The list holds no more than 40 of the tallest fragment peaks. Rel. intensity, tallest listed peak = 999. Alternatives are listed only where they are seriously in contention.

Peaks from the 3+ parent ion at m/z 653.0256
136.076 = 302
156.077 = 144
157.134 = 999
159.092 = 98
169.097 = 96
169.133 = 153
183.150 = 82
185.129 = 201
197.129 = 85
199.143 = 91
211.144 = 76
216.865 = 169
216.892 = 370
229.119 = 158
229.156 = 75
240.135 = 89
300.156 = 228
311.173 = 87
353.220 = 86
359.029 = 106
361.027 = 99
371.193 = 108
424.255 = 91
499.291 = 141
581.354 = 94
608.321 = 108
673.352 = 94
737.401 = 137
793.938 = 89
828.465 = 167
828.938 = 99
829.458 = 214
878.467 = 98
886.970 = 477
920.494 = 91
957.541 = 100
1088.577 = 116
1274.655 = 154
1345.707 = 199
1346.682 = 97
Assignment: AIDAIKAWMEKRPVTEV (99%)
PTMs: none
Calculated monoisotopic mass: 1956.0503 Da
Precursor mass error: +2.4 ppm
Bond coverage: 9 of 16
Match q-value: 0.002
Protein's organism: Hermetia illucens
Observed mass: 1956.055 Da
Peak identities:
mz,ion
957.541,y8
1088.577,y9
1274.655,y10
1345.707,y11
673.352,y11^2
737.401,y12^2
793.938,y13^2
829.458,y14^2
886.970,y15^2
185.129,b2
300.156,b3
371.193,b4
920.494,b16^2
229.119,y2-18
878.467,y15-17^2
157.134,a2
169.133,int. PV-28
197.129,int. PV
159.092,immonium W

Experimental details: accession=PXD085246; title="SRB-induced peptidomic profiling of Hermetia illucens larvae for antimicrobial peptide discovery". Sampled organism(s): Hermetia illucens. The study looks for antimicrobial peptides that black soldier fly larvae make when challenged with the sulfate-reducing bacterium Desulfovibrio vulgaris. Fifth-instar larvae injected with D. vulgaris were compared with untreated control larvae by peptidomics, and upregulated peptides were screened as antimicrobial candidates. Sample details: material: whole larvae; time: fifth-instar larvae, 24 h after challenge; treatment: untreated control; extract: 8 M urea lysate, ultrafiltration filtrate (peptides). Proteolytic digestion was not part of the sample preparation. The mass spectrometer used was Q Exactive HF-X, with HCD as the fragmentation method.